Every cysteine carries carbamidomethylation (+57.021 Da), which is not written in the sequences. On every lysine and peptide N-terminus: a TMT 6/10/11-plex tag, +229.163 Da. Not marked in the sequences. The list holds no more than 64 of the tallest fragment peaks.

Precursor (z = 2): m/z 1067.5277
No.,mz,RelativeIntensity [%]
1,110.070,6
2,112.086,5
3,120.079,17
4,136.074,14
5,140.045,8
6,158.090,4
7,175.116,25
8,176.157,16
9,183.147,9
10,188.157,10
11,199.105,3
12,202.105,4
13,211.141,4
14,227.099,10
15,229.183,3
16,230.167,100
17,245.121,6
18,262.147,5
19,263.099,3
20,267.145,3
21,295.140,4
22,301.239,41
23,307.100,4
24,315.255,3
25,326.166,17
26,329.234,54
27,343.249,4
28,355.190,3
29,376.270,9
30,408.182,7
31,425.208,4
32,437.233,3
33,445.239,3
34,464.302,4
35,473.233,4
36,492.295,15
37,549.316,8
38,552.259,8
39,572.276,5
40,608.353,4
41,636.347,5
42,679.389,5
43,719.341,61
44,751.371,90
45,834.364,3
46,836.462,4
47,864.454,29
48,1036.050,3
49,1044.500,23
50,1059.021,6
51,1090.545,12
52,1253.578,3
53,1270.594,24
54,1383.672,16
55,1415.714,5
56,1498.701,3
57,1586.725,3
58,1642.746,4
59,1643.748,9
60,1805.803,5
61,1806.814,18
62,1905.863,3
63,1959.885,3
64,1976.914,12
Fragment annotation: {"imm. R-NH3": 112.086, "imm. F": 120.079, "imm. Y": 136.074, "y(1)-NH3": 158.090, "y(1)": 175.116, "int IP-CO": 183.147, "int PE-CO": 199.105, "int IP": 211.141, "int PE": 227.099, "whole tag": 230.167, "y(2)-NH3": 245.121, "y(2)": 262.147, "int DF": 263.099, "int FF-CO": 267.145, "int FF": 295.140, "a(1)": 301.239, "int DIP": 326.166, "b(1)": 329.234, "y(3)-NH3": 408.182, "y(3)": 425.208, "int IPEP": 437.233, "a(2)": 464.302, "int PIDF": 473.233, "b(2)": 492.295, "b(3)": 549.316, "int PEPID": 552.259, "y(4)": 572.276, "a(4)": 608.353, "b(4)": 636.347, "y(5)": 719.341, "b(5)": 751.371, "y(6)": 834.364, "a(6)": 836.462, "b(6)": 864.454, "y(8)": 1044.500, "b(8)": 1090.545, "y(10)": 1270.594, "y(11)": 1383.672, "b(11)": 1415.714, "y(12)": 1498.701, "y(14)": 1642.746, "y(15)": 1805.803}
ID: VYGSDIPEPIDFFYSR
P(correct): 0.90
Modified residues: only the fixed ones
Share of listed intensity explained: 83%
Bond coverage: 13 of 15
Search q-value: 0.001
Protein's organism: Nematostella vectensis

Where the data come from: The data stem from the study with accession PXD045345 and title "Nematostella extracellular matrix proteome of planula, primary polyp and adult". The specimen is from Nematostella vectensis. The peptides come from proteins digested with trypsin. Spectrometer: Q Exactive.